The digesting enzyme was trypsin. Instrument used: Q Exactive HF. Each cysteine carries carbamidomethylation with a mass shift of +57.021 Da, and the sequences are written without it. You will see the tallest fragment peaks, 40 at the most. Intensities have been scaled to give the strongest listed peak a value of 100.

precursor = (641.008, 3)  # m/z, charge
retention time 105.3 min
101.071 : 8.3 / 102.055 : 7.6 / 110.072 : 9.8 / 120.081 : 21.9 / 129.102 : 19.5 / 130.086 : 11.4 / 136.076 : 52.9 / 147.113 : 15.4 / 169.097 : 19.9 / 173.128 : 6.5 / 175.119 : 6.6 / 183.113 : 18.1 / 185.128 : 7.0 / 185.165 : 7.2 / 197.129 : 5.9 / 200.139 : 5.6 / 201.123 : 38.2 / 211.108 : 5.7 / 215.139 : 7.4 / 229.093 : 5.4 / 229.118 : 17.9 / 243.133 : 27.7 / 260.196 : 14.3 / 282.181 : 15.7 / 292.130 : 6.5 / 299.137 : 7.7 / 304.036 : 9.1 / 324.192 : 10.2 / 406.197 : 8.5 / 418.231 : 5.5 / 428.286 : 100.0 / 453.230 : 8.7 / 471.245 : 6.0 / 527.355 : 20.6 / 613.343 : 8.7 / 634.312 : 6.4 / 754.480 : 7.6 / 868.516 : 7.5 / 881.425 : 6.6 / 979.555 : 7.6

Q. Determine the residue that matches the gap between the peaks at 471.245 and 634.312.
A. That is a gap of 163.067, so it matches tyrosine (Y) (residue mass 163.063).

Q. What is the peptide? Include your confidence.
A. EVLEYYQQNNLVPAIK (99%)

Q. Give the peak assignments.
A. 428.286 = y4, 136.076 = Y immonium, 201.123 = a2, 243.133 = int LE, 527.355 = y5, 169.097 = int PA, 129.102 = y1-H2O, 229.118 = b2, 282.181 = int PAI, 147.113 = y1, 260.196 = y2, 130.086 = y1-NH3, 324.192 = b3-H2O, 453.230 = b4-H2O, 406.197 = int LEY, 101.071 = Q immonium, 102.055 = a1, 754.480 = y7, 979.555 = y9-NH3, 215.139 = int LE-CO, 185.128 = int AI, 292.130 = int YQ, 634.312 = b5, 471.245 = b4, 197.129 = int VP, 211.108 = b2-H2O, 229.093 = int NN

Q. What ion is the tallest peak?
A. The m/z 428.286 peak is y4, meaning the last 4 residues (PAIK), charge 1+.

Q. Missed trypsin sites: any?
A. No, none.